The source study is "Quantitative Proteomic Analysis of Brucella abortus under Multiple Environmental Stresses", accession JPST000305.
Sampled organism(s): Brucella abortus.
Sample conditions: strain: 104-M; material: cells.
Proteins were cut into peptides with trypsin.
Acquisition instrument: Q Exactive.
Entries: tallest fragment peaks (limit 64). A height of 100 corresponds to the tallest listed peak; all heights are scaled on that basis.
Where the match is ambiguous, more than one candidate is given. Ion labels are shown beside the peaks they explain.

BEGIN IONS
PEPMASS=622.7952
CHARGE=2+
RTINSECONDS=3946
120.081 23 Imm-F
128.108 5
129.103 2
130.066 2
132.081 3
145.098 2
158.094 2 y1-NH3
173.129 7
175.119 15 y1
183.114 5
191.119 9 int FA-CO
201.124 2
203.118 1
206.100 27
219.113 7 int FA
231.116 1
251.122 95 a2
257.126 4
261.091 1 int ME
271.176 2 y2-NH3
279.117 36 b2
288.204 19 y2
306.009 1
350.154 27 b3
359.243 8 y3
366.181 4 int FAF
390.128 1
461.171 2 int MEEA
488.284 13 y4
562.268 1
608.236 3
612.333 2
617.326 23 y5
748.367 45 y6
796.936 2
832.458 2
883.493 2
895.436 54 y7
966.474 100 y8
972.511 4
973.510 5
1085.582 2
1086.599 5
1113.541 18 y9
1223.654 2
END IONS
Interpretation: MFAFMEEAIR
Certainty: very strong
Precursor error: +2.3 ppm
Explained intensity: 84%
Protein: DUF1476 domain-containing protein (BruAb1_0856, Q57DR2)
Protein positions: 93-102
Species: Brucella abortus